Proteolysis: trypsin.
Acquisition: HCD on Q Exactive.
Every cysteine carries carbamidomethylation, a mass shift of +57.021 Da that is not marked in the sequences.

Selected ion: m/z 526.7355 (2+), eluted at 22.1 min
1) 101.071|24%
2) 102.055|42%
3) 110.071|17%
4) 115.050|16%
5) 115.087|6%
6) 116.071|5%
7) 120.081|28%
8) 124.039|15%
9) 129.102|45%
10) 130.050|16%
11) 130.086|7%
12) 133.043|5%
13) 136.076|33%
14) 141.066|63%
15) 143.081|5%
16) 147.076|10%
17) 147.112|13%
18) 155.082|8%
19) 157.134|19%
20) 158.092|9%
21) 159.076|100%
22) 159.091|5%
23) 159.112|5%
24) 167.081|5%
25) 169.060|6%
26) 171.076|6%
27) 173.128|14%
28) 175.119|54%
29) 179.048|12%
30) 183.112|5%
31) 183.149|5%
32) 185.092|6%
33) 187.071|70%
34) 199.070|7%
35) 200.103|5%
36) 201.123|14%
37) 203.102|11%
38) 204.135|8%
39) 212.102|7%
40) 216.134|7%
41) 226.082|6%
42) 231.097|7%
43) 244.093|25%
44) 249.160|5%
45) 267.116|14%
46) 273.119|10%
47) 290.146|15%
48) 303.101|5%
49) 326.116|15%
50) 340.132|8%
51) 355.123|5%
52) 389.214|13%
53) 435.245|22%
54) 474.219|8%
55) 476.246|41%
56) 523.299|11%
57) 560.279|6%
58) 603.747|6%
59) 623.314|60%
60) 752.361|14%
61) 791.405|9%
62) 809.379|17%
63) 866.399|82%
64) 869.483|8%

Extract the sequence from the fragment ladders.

The 2+ precursor ion, m/z 526.7355, has neutral mass 1051.456 Da.

In the y series, reading runs from the C-terminus and begins at water plus a proton (19.018):
y1 175.119: +156.101 = R
y2 290.146: +115.027 = D
y3 389.214: +99.068 = V
y4 476.246: +87.032 = S
y5 623.314: +147.068 = F
y6 752.361: +129.047 = E
y7 809.379: +57.018 = G
y8 866.399: +57.020 = G
MH+ - last y ion: 186.06 = a gap that fits W, or A + D, or E + G (order open)

From a start of one proton (1.007), the b ions read from the N-terminal end:
b? 187.071: +186.064 = a gap that fits W, or A + D, or E + G (order open)
b? 244.093: +57.022 = G

These singly charged ions give only part of the sequence: {186.064}GGEFSVDR.

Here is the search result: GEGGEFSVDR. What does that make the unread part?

186.064 = GE (calculated 186.064)
Whole peptide: calculated 1051.457 Da, measured 1051.456.

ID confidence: firm, 99%
Identified fragments:
- a2, 159.08
- y8, 866.40
- b2, 187.07
- y5, 623.31
- y1, 175.12
- Imm-E, 102.06
- y4, 476.25
- Imm-F, 120.08
- b3, 244.09
- y7, 809.38
- internal-GG, 115.05
- y2, 290.15
- y6, 752.36
- y3, 389.21
- y2-NH3, 273.12
- y1-NH3, 158.09
- b2-H2O, 169.06
- b3-H2O, 226.08